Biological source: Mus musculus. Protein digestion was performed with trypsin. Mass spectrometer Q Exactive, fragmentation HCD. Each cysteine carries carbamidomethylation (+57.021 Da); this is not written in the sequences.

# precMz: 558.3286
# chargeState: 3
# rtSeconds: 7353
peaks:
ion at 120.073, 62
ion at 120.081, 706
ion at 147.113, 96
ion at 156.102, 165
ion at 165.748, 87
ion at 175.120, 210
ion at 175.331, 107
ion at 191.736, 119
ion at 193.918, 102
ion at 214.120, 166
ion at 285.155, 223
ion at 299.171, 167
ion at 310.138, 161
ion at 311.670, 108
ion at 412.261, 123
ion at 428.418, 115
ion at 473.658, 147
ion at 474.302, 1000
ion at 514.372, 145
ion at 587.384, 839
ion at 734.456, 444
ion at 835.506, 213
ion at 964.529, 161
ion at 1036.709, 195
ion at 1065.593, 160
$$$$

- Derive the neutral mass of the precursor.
  Mass (neutral) 1671.964 Da, computed as (m/z − 1.00728) × 3.

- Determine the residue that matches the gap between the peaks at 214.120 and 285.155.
  The separation is 71.035, consistent with alanine (A) at residue mass 71.037.

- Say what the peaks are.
    175.12 y1
  474.30 y4
  587.38 y5
  734.46 y6
  835.51 y7
  964.53 y8
  1065.59 y9
  214.12 b2
  285.16 b3
  299.17 internal NAL
  120.08 imm F

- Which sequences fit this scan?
  VNALLPTETFISVIR - 99%

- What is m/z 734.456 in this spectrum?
  m/z 734.456 corresponds to y6, i.e. the last 6 residues (FISVIR), charge 1+.

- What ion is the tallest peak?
  Identity of m/z 474.302: y4 - the last 4 residues (SVIR), charge 1+.